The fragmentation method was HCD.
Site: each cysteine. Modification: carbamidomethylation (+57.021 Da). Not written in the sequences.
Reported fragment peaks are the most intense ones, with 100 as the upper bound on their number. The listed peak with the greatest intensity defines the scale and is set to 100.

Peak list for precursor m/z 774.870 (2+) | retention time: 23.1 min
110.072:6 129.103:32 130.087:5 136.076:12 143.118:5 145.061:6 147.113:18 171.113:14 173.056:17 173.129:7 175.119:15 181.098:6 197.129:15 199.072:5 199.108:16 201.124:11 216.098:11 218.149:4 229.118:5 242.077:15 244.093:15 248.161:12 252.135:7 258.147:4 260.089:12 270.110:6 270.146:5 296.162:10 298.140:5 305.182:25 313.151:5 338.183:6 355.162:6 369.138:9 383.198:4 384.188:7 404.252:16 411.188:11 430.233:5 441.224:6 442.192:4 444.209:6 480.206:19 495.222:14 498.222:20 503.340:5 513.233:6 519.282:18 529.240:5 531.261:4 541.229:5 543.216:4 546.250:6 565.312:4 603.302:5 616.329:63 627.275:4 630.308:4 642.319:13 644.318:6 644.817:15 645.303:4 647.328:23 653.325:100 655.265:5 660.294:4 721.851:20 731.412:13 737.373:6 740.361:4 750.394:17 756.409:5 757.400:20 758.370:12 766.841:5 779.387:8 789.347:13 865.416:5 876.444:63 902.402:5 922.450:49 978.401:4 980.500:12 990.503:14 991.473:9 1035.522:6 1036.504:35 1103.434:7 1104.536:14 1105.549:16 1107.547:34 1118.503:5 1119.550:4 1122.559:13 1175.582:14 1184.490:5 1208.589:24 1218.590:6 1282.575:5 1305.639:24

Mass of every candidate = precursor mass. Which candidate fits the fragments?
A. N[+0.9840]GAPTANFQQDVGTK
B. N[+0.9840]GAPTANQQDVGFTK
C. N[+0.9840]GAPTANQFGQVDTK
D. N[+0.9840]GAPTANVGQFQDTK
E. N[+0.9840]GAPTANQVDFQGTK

Option: A; peptide: N[+0.9840]GAPTANFQQDVGTK. Match counts for b and y ions: 18 for A, 13 for B, 15 for C, 13 for D and 14 for E.

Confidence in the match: secure
Fragment matches: 147.113 [y1], 248.161 [y2], 305.182 [y3], 404.252 [y4], 519.282 [y5], 647.328 [y6], 922.450 [y8], 1036.504 [y9], 1107.547 [y10], 1208.589 [y11], 1305.639 [y12], 653.325 [y12^2+], 173.056 [b2], 244.093 [b3], 442.192 [b5], 513.233 [b6], 627.275 [b7], 902.402 [b9], 129.103 [y1-H2O], 130.087 [y1-NH3], 630.308 [y6-NH3], 758.370 [y7-NH3], 644.318 [y12-H2O^2+], 644.817 [y12-NH3^2+], 495.222 [b6-H2O], 145.061 [a2], 216.098 [a3], 252.135 [int. APT-H2O], 258.147 [int. VGT], 270.146 [int. APT], 384.188 [int. PTAN], 531.261 [int. PTANF]